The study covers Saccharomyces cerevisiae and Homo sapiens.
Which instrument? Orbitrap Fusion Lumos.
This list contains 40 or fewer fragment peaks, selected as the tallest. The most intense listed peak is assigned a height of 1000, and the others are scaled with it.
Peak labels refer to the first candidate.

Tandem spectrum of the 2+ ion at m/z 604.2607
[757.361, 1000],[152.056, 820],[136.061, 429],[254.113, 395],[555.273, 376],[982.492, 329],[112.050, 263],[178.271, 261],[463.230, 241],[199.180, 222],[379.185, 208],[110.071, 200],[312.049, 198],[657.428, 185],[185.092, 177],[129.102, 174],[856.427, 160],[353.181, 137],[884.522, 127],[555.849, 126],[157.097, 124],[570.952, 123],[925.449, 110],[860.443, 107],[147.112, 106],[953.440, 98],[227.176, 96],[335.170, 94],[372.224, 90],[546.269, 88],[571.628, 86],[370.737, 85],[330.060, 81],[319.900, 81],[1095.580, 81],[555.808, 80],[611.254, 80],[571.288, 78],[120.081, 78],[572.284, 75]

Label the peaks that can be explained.
- y1, 147.112
- y4, 546.269
- y6, 757.361
- y6++, 379.185
- y7, 856.427
- b2, 185.092
- y1-H2O, 129.102
- y8-H3PO4, 925.449
- y8-H3PO4++, 463.230
- b3-H3PO4, 254.113
- b4-H3PO4, 353.181
- a2, 157.097
- precursor-H3PO4++, 555.273
- internal-PNFHD, 611.254
- imm. H, 110.071
- imm. F, 120.081

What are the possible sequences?
SPS(ph)VPNFHDK
Posterior probability: 0.98

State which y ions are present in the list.
y1, y4, y6 and y7.